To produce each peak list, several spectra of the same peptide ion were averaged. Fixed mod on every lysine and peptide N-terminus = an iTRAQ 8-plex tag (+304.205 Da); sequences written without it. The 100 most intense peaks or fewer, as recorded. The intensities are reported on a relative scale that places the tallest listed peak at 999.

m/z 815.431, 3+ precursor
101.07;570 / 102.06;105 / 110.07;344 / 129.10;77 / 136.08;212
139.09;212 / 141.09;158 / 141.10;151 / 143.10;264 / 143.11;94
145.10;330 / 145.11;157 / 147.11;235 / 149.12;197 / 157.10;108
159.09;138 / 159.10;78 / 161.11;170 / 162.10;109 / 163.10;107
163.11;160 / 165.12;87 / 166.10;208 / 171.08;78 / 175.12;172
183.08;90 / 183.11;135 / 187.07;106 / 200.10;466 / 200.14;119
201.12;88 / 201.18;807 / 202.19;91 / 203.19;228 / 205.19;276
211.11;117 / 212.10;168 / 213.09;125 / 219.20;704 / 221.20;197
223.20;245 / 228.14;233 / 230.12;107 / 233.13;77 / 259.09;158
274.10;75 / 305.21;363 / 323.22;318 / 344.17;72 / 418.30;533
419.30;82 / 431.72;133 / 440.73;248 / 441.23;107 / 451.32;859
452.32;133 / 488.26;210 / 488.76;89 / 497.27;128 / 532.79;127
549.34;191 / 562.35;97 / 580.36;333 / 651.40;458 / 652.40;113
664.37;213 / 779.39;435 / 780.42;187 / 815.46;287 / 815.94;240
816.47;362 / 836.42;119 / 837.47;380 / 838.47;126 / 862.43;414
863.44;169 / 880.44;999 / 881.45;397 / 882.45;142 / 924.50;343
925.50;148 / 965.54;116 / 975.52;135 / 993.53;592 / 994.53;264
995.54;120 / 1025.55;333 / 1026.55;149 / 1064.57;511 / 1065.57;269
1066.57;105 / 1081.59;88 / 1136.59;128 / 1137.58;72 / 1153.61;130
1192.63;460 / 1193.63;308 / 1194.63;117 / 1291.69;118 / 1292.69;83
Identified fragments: 451.32: y1 +K; 580.36: y2 +E; 651.40: y3 +A; 837.47: y5 +GE; 924.50: y6 +S; 1025.55: y7 +T; 1153.61: y8 +Q; 418.30: b1 +L; 549.34: b2 +M; 664.37: b3 +D; 779.39: b4 +D; 880.44: b5 +T; 993.53: b6 +I; 1064.57: b7 +A; 1192.63: b8 +Q; 1291.69: b9 +V; 562.35: y2-H2O; 1136.59: y8-NH3; 862.43: b5-H2O; 975.52: b6-H2O; 965.54: a6; 187.07: int GE; 200.10: int AQ; 200.14: int QV-CO; 212.10: int QT-H2O; 228.14: int QV; 230.12: int QT; 274.10: int SGE; 101.07: Imm-Q; 102.06: Imm-E; 305.21: whole tag; 419.30: b1 M+1; 452.32: y1 M+1; 652.40: y3 M+1; 838.47: y5 M+1; 863.44: b5-H2O M+1; 881.45: b5 M+1; 882.45: b5 M+2; 925.50: y6 M+1; 994.53: b6 M+1; 995.54: b6 M+2; 1026.55: y7 M+1; 1065.57: b7 M+1; 1066.57: b7 M+2; 1137.58: y8-NH3 M+1; 1193.63: b8 M+1; 1194.63: b8 M+2; 1292.69: b9 M+1
Best hit: LMDDTIAQVQTSGEAEK
Certainty: confident
Modified residues: only the fixed ones
Calculated monoisotopic mass: 2443.2726 Da
Matched intensity: 57%
Bond coverage: 15 of 16
Protein: Glutamate/aspartate import solute-binding protein (gltI, P37902)
Position in protein: 248-264
Organism: Escherichia coli
Stretches of unproven order: G13-E14

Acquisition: Material from Escherichia coli was analysed. MS2 fragmentation method: HCD.